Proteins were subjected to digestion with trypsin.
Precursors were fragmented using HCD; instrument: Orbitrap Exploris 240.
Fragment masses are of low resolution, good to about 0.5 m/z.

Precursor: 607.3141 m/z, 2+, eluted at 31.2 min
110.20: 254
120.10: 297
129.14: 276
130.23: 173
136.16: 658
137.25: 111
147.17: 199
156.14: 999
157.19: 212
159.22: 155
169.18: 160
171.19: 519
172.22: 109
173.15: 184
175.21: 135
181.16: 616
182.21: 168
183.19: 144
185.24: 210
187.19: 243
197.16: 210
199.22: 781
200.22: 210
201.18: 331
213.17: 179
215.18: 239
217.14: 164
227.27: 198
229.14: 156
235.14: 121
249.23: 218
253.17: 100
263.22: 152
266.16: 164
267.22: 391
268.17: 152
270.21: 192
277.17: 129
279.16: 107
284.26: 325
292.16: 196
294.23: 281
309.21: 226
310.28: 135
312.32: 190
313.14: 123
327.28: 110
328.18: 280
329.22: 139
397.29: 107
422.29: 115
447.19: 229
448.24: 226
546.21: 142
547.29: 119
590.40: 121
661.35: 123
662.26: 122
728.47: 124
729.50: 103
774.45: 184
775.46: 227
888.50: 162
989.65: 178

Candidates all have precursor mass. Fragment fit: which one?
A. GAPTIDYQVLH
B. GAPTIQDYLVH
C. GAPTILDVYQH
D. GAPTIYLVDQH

GAPTILDVYQH, listed as C. How many b and y ions does each candidate match? 4 for A, 4 for B, 8 for C and 5 for D.

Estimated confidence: 99%
Assigned peaks:
* 110.20 = imm(H)
* 129.14 = b_2
* 136.16 = imm(Y)
* 156.14 = y_1
* 266.16 = y_2-H2O
* 267.22 = y_2-NH3
* 284.26 = y_2
* 309.21 = b_4-H2O
* 327.28 = b_4
* 422.29 = b_5-H2O
* 447.19 = y_3
* 546.21 = y_4
* 661.35 = y_5
* 774.45 = y_6